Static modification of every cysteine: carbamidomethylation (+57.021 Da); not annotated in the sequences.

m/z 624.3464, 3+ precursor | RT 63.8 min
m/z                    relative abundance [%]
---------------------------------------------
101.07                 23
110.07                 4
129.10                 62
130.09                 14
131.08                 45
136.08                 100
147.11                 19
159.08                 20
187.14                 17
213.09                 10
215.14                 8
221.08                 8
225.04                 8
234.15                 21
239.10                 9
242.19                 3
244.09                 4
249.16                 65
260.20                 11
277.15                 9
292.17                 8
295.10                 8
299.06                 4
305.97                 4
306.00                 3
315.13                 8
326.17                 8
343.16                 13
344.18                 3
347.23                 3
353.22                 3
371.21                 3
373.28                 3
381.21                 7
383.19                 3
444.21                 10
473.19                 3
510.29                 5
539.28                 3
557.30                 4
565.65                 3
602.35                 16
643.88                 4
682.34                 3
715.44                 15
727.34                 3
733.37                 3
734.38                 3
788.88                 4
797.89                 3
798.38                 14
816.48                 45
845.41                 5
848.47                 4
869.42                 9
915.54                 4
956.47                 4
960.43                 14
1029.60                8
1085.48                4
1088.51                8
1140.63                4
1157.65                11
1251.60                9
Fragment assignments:
101.07,Imm-Q
129.10,y1-H2O
130.09,y1-NH3
131.08,a2
147.11,y1
159.08,b2
187.14,y3++
242.19,y2-H2O
260.20,y2
315.13,internal AQD
343.16,internal IND
371.21,internal KQN
373.28,y3
444.21,internal TIND
473.19,b5
602.35,y5
715.44,y6
816.48,y7
848.47,y15-NH3++
915.54,y8
956.47,b9
1029.60,y9
1140.63,y10-NH3
1157.65,y10
Likeliest peptide: SAQDAIKQNVTINDIIK, 99%
PTMs: none; Formula: C80H139N23O28; Calculated mass: 1870.0160 Da; Error: +0.7 ppm; Matched intensity: 48%; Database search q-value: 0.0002
Probably mixed in: YIETIYKDYGDYISK, 3+, precursor 624.31. Ions: y2 234.15, b2 277.15, y3 347.23, y4 510.29, y6 682.34, y8 960.43, y10 1251.60

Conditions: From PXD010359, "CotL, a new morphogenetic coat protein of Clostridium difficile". Sample organism: Clostridioides difficile 630. The sample: strain: 630; material: spores; extract: total spore proteins, urea 8 M. The digesting enzyme was trypsin. Recorded with HCD fragmentation (instrument: Q Exactive HF).